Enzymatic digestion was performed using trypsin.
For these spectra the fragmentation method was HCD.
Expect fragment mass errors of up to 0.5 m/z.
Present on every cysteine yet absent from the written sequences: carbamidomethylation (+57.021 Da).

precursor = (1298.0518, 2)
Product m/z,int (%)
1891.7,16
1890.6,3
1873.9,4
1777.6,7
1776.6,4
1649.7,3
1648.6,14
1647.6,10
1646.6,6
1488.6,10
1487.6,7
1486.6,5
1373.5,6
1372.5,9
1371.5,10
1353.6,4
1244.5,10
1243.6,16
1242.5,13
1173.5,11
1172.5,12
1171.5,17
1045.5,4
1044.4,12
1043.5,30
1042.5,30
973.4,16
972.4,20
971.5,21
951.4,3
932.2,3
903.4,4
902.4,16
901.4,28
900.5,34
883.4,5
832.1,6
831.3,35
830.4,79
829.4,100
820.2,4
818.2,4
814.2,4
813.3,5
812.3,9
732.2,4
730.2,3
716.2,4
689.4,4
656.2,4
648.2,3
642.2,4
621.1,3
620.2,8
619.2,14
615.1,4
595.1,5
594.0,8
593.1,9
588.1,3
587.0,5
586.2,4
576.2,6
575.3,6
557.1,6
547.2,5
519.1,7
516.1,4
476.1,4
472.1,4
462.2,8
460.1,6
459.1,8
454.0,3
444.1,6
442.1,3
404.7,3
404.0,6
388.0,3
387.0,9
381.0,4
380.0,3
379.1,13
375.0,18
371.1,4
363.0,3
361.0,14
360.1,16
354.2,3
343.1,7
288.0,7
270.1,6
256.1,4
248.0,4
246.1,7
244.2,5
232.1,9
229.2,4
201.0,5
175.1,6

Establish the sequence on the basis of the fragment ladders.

The precursor ion (m/z 1298.0518, charge 2+) has a neutral mass of 2594.089 Da.

y fragments, read from the C-terminus, starting with one water and one proton (19.018):
y1 175.1: +156.1 = R
y2 246.1: +71.0 = A
y3 360.1: +114.0 = N
y4 459.1: +99.0 = V
y5 619.2: +160.1 = C(+57.02)
y6 732.2: +113.0 = L/I
y7 829.4: +97.2 = P
y8 900.5: +71.1 = A
y9 971.5: +71.0 = A
y10 1042.5: +71.0 = A
y11 1171.5: +129.0 = E
y12 1242.5: +71.0 = A
y13 1371.5: +129.0 = E
y14 1486.6: +115.1 = D
y15 1646.6: +160.0 = C(+57.02)
From: last y ion; to: whole peptide (MH+); difference: 948.5 = an unassigned stretch

From a start of one proton (1.007), the b ions read from the N-terminal end:
b 379.1: +378.1 = an unassigned stretch
b 593.1: +214.0 = possibly D + V, or L/I + T (order not shown)
b 820.2: +227.1 = possibly A + R, or K/Q + V, or L/I + N (order not shown)

The complement of y 1646.6 lies 129.3 from b 820.2: E

That gives [378.1 Da][214.0 Da][227.1 Da]ECDEAEAAAPLCVNAR; these steps do not settle the rest. L is written for L/I.

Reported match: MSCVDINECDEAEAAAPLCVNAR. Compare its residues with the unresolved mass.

- MSC(cam): calculated 378.103, observed 378.1
- VD: calculated 214.095, observed 214.0
- IN: calculated 227.127, observed 227.1
Total: 2594.087 Da calculated, 2594.089 Da from the precursor.

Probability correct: 99%
Fragment matches: {"y(1)": 175.1, "b(2)-H2O": 201.0, "y(2)": 246.1, "y(3)-NH3": 343.1, "y(3)": 360.1, "b(3)": 379.1, "b(3) iso1": 380.0, "y(4)": 459.1, "b(5)-H2O": 575.3, "b(5)-NH3": 576.2, "b(5)": 593.1, "y(5)": 619.2, "y(6)": 732.2, "y(7)-NH3": 812.3, "y(7)-NH3 iso1": 813.3, "b(7)": 820.2, "y(7)": 829.4, "y(8)-NH3": 883.4, "y(8)": 900.5, "y(9)": 971.5, "y(10)": 1042.5, "y(11)": 1171.5, "y(11) iso1": 1172.5, "y(12)": 1242.5, "y(13)-H2O": 1353.6, "y(13)": 1371.5, "y(13) iso1": 1372.5, "y(14)": 1486.6, "y(15)": 1646.6}